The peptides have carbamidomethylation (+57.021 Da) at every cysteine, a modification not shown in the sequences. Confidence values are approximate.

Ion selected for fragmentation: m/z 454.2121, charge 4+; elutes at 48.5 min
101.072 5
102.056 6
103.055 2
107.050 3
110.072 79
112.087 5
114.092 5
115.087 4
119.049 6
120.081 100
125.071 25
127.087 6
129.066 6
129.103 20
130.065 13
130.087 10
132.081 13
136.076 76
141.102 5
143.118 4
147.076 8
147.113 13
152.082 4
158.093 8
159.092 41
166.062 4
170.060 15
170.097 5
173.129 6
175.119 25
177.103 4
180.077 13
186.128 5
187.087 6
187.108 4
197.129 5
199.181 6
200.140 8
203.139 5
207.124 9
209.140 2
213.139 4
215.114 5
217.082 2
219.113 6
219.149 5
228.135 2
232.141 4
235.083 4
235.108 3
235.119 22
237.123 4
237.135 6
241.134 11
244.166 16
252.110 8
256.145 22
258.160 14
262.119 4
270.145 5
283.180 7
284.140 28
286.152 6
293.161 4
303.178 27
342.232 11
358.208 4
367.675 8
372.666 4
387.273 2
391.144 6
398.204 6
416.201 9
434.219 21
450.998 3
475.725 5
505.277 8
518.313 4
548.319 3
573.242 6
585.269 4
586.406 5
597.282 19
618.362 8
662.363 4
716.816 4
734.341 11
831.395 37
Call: PWVSDFNHPHYMAGR (0.98)
Modifications: none
Residues whose order the peaks leave open: P1-W2, V3-D5, F6-H8
Annotated peaks: {"y1": 175.119, "y2": 232.141, "y3": 303.178, "y4": 434.219, "y5": 597.282, "y6": 734.341, "y6++": 367.675, "y7": 831.395, "y7++": 416.201, "b2": 284.140, "b5": 585.269, "y1-NH3": 158.093, "y2-NH3": 215.114, "y3-NH3": 286.152, "a2": 256.145, "int(AG-CO)": 101.072, "int(AG)": 129.066, "int(VS)": 187.108, "int(HP-CO)": 207.124, "int(HP)": 235.119, "int(NH)": 252.110, "int(FN)": 262.119, "immonium H": 110.072, "immonium R-NH3": 112.087, "immonium F": 120.081, "immonium Y": 136.076, "immonium W": 159.092}

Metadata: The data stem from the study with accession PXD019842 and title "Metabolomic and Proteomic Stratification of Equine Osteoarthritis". The sample analysed here came from Equus caballus. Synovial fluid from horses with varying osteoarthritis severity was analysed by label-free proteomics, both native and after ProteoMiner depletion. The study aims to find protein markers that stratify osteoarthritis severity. Sample conditions: material: synovial fluid; extract: ProteoMiner depleted. The peptides come from proteins digested with trypsin. Measured on Q Exactive.